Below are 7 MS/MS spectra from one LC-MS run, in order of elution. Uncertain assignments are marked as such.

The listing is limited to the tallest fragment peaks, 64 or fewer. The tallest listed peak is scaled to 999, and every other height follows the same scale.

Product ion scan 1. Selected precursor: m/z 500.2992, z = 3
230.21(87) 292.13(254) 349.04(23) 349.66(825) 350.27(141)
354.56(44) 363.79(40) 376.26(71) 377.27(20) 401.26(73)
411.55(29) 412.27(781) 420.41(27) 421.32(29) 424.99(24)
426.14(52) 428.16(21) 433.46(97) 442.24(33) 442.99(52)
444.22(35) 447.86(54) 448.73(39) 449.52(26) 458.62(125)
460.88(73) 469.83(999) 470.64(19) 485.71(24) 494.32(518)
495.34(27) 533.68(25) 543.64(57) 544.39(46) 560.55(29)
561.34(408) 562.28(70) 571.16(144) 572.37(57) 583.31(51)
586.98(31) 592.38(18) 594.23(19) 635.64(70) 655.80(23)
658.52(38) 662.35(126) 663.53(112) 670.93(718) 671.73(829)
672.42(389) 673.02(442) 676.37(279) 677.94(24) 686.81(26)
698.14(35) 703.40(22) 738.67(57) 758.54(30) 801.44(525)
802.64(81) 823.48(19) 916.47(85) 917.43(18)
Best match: no peptide assigned

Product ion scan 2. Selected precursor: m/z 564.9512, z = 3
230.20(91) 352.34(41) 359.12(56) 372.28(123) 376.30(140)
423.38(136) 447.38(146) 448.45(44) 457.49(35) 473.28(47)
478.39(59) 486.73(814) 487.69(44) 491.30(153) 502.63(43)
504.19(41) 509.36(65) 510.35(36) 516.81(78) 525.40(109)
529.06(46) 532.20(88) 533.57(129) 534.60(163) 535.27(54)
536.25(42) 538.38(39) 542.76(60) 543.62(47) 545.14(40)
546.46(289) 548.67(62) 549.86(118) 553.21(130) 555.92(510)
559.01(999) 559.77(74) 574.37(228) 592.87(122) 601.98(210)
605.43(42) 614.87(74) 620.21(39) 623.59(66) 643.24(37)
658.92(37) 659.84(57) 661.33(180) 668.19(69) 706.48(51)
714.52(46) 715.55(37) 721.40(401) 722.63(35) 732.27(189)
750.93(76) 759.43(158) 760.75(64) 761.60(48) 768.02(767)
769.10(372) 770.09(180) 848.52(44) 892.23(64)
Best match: (tmt)-AAHPDC(cam)EDVAK(tmt), carrying a sodium ion in place of a proton (+21.982 Da) at an undetermined site
Assignment confidence: very likely
Competing matches: nothing close
Protein: Armadillo repeat-containing protein 6 (Armc6, Q8BNU0) | Position in protein: 433-443
Peak identities:
230.20(91)[?] 352.34(41)[?] 359.12(56)[?] 372.28(123)[b2] 376.30(140)[y1]
423.38(136)[?] 447.38(146)[y2] 448.45(44)[y2 M+1] 457.49(35)[?] 473.28(47)[?]
478.39(59)[?] 486.73(814)[y6++] 487.69(44)[?] 491.30(153)[b3-H2O] 502.63(43)[?]
504.19(41)[?] 509.36(65)[b3] 510.35(36)[?] 516.81(78)[b7++] 525.40(109)[?]
529.06(46)[?] 532.20(88)[?] 533.57(129)[?] 534.60(163)[?] 535.27(54)[?]
536.25(42)[?] 538.38(39)[?] 542.76(60)[?] 543.62(47)[?] 545.14(40)[?]
546.46(289)[y3] 548.67(62)[?] 549.86(118)[?] 553.21(130)[?] 555.92(510)[?]
559.01(999)[prec-H2O+++] 559.77(74)[?] 574.37(228)[b8++] 592.87(122)[y8++] 601.98(210)[?]
605.43(42)[?] 614.87(74)[?] 620.21(39)[?] 623.59(66)[?] 643.24(37)[?]
658.92(37)[?] 659.84(57)[?] 661.33(180)[y9++ or y4] 668.19(69)[?] 706.48(51)[?]
714.52(46)[?] 715.55(37)[?] 721.40(401)[b5] 722.63(35)[?] 732.27(189)[?]
750.93(76)[?] 759.43(158)[?] 760.75(64)[?] 761.60(48)[?] 768.02(767)[?]
769.10(372)[?] 770.09(180)[?] 848.52(44)[?] 892.23(64)[?]

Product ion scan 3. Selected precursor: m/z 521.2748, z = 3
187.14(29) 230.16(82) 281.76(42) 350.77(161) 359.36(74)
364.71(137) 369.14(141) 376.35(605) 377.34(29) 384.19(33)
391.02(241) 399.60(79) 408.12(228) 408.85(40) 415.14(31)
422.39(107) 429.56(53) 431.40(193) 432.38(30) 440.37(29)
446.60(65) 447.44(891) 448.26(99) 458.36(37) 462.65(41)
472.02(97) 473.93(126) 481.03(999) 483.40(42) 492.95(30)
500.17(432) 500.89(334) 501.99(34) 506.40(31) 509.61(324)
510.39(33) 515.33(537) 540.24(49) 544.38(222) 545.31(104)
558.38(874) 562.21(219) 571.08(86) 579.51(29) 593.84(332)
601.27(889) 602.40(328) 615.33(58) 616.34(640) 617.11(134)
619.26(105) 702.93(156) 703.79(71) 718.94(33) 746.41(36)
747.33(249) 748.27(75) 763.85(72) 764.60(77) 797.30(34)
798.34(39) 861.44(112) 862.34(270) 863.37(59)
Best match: (tmt)-EWAMN(-nh3)VGDAK(tmt)
Assignment confidence: long shot
Competing matches: nothing close
Peak identities:
187.14(29)[?] 230.16(82)[?] 281.76(42)[?] 350.77(161)[y5-H2O++] 359.36(74)[?]
364.71(137)[?] 369.14(141)[?] 376.35(605)[y1] 377.34(29)[y1 M+1] 384.19(33)[?]
391.02(241)[?] 399.60(79)[?] 408.12(228)[y6++] 408.85(40)[?] 415.14(31)[?]
422.39(107)[?] 429.56(53)[?] 431.40(193)[?] 432.38(30)[?] 440.37(29)[?]
446.60(65)[?] 447.44(891)[y2] 448.26(99)[y2 M+1] 458.36(37)[?] 462.65(41)[?]
472.02(97)[?] 473.93(126)[y7++] 481.03(999)[?] 483.40(42)[?] 492.95(30)[?]
500.17(432)[?] 500.89(334)[b7++] 501.99(34)[?] 506.40(31)[?] 509.61(324)[y8++]
510.39(33)[?] 515.33(537)[prec-H2O+++] 540.24(49)[?] 544.38(222)[y3-H2O] 545.31(104)[?]
558.38(874)[b8++] 562.21(219)[y3] 571.08(86)[?] 579.51(29)[?] 593.84(332)[b9++]
601.27(889)[?] 602.40(328)[?] 615.33(58)[?] 616.34(640)[b3] 617.11(134)[?]
619.26(105)[y4] 702.93(156)[?] 703.79(71)[?] 718.94(33)[?] 746.41(36)[?]
747.33(249)[b4] 748.27(75)[b4 M+1] 763.85(72)[?] 764.60(77)[?] 797.30(34)[?]
798.34(39)[?] 861.44(112)[?] 862.34(270)[?] 863.37(59)[?]

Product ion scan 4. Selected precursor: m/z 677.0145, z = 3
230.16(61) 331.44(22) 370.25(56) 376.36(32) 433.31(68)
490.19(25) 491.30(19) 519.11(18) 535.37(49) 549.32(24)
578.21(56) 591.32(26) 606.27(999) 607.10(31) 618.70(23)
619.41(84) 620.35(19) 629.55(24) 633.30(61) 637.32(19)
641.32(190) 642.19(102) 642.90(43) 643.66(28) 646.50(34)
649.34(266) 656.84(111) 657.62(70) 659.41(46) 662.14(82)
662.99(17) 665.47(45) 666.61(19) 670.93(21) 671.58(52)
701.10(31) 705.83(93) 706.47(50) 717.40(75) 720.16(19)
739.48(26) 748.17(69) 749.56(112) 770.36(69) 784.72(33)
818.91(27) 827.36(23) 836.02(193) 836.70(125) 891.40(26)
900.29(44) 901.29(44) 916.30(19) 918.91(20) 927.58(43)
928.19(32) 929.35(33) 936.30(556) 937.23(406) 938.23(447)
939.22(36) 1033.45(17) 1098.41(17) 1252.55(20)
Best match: (tmt)-EMEEALTQEANVGK(tmt) with a sodium ion in place of a proton (+21.982 Da) (unlocalised)
Assignment confidence: very likely
Competing matches: nothing close
Protein: E3 ubiquitin-protein ligase TRIM58 (Trim58, Q5NCC9) | Position in protein: 152-165
Peak identities:
230.16(61)[?] 331.44(22)[?] 370.25(56)[?] 376.36(32)[y1] 433.31(68)[y2]
490.19(25)[b2] 491.30(19)[?] 519.11(18)[?] 535.37(49)[?] 549.32(24)[y8++]
578.21(56)[?] 591.32(26)[a3] 606.27(999)[y9++] 607.10(31)[?] 618.70(23)[?]
619.41(84)[b3] 620.35(19)[b3 M+1] 629.55(24)[?] 633.30(61)[?] 637.32(19)[?]
641.32(190)[y10++] 642.19(102)[?] 642.90(43)[?] 643.66(28)[?] 646.50(34)[y4]
649.34(266)[?] 656.84(111)[b9++] 657.62(70)[?] 659.41(46)[?] 662.14(82)[?]
662.99(17)[?] 665.47(45)[?] 666.61(19)[?] 670.93(21)[?] 671.58(52)[?]
701.10(31)[?] 705.83(93)[y11++] 706.47(50)[?] 717.40(75)[y5] 720.16(19)[?]
739.48(26)[?] 748.17(69)[b4] 749.56(112)[b11++] 770.36(69)[y12++] 784.72(33)[?]
818.91(27)[?] 827.36(23)[?] 836.02(193)[y13++] 836.70(125)[?] 891.40(26)[?]
900.29(44)[?] 901.29(44)[?] 916.30(19)[?] 918.91(20)[?] 927.58(43)[?]
928.19(32)[?] 929.35(33)[?] 936.30(556)[?] 937.23(406)[?] 938.23(447)[?]
939.22(36)[?] 1033.45(17)[b7] 1098.41(17)[?] 1252.55(20)[?]

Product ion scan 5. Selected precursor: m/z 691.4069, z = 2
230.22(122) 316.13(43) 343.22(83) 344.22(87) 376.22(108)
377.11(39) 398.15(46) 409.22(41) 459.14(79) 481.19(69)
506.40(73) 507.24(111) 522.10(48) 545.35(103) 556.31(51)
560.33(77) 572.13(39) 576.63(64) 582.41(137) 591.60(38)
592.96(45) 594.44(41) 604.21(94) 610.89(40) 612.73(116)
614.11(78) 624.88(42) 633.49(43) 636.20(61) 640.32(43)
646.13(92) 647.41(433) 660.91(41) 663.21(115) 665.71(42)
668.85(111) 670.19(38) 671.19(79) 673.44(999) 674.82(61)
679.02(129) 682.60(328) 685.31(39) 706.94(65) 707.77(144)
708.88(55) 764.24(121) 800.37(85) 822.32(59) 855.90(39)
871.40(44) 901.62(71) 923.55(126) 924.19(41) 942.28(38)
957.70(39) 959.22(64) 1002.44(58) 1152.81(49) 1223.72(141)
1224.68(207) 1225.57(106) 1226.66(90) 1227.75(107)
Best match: (tmt)-NDLVEALK(tmt) plus a sodium ion in place of a proton (+21.982 Da), site not determined
Assignment confidence: toss-up
Competing matches: nothing close
Peak identities:
230.22(122)[?] 316.13(43)[a1] 343.22(83)[?] 344.22(87)[b1] 376.22(108)[y1]
377.11(39)[y1 M+1] 398.15(46)[?] 409.22(41)[?] 459.14(79)[b2] 481.19(69)[?]
506.40(73)[?] 507.24(111)[?] 522.10(48)[?] 545.35(103)[?] 556.31(51)[?]
560.33(77)[y3] 572.13(39)[b3] 576.63(64)[?] 582.41(137)[?] 591.60(38)[?]
592.96(45)[?] 594.44(41)[?] 604.21(94)[?] 610.89(40)[?] 612.73(116)[?]
614.11(78)[?] 624.88(42)[?] 633.49(43)[?] 636.20(61)[?] 640.32(43)[?]
646.13(92)[?] 647.41(433)[?] 660.91(41)[?] 663.21(115)[?] 665.71(42)[?]
668.85(111)[?] 670.19(38)[?] 671.19(79)[b4] 673.44(999)[?] 674.82(61)[?]
679.02(129)[?] 682.60(328)[prec-H2O++] 685.31(39)[?] 706.94(65)[?] 707.77(144)[?]
708.88(55)[?] 764.24(121)[?] 800.37(85)[?] 822.32(59)[b5] 855.90(39)[?]
871.40(44)[?] 901.62(71)[?] 923.55(126)[y6] 924.19(41)[?] 942.28(38)[?]
957.70(39)[?] 959.22(64)[?] 1002.44(58)[?] 1152.81(49)[?] 1223.72(141)[?]
1224.68(207)[?] 1225.57(106)[?] 1226.66(90)[?] 1227.75(107)[?]

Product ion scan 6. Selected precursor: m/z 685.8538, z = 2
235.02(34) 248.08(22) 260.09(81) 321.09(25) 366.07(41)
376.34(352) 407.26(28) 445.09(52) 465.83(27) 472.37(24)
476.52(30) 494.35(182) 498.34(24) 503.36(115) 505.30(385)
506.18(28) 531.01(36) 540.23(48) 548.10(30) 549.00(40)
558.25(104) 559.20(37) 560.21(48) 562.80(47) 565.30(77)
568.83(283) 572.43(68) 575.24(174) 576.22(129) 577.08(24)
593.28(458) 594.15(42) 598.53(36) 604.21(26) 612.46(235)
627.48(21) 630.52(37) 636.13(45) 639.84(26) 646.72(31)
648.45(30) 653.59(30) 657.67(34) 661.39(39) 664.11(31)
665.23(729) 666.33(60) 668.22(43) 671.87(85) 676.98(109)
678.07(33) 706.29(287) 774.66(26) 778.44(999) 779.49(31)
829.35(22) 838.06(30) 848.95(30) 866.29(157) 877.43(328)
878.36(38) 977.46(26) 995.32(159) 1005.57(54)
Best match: SFMQVLC(cam)EK(tmt)
Assignment confidence: near certain
Competing matches: nothing close
Peak identities:
235.02(34)[b2] 248.08(22)[?] 260.09(81)[?] 321.09(25)[?] 366.07(41)[b3]
376.34(352)[y1] 407.26(28)[?] 445.09(52)[?] 465.83(27)[?] 472.37(24)[?]
476.52(30)[?] 494.35(182)[b4 or y6-H2O++] 498.34(24)[?] 503.36(115)[y6++] 505.30(385)[y2]
506.18(28)[y2 M+1] 531.01(36)[?] 540.23(48)[?] 548.10(30)[?] 549.00(40)[?]
558.25(104)[?] 559.20(37)[?] 560.21(48)[?] 562.80(47)[?] 565.30(77)[?]
568.83(283)[y7++] 572.43(68)[?] 575.24(174)[b5-H2O] 576.22(129)[?] 577.08(24)[?]
593.28(458)[b5] 594.15(42)[b5 M+1] 598.53(36)[?] 604.21(26)[?] 612.46(235)[?]
627.48(21)[?] 630.52(37)[?] 636.13(45)[?] 639.84(26)[?] 646.72(31)[?]
648.45(30)[?] 653.59(30)[?] 657.67(34)[?] 661.39(39)[?] 664.11(31)[?]
665.23(729)[y3] 666.33(60)[y3 M+1] 668.22(43)[?] 671.87(85)[?] 676.98(109)[prec-H2O++]
678.07(33)[?] 706.29(287)[b6] 774.66(26)[?] 778.44(999)[y4] 779.49(31)[y4 M+1]
829.35(22)[?] 838.06(30)[?] 848.95(30)[?] 866.29(157)[b7] 877.43(328)[y5]
878.36(38)[y5 M+1] 977.46(26)[b8-H2O] 995.32(159)[b8] 1005.57(54)[y6]

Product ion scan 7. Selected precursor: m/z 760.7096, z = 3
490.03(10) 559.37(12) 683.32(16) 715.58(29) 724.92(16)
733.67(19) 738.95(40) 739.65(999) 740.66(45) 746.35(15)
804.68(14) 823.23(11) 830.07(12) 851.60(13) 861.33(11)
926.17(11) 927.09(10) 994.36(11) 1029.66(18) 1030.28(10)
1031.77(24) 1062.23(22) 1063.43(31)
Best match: no confident match

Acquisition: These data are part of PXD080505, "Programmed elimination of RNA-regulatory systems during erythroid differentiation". The study's record names Homo sapiens and Mus musculus. enzyme=trypsin. Fragmentation method: CID. Fragment masses are of low resolution, good to about 0.5 m/z.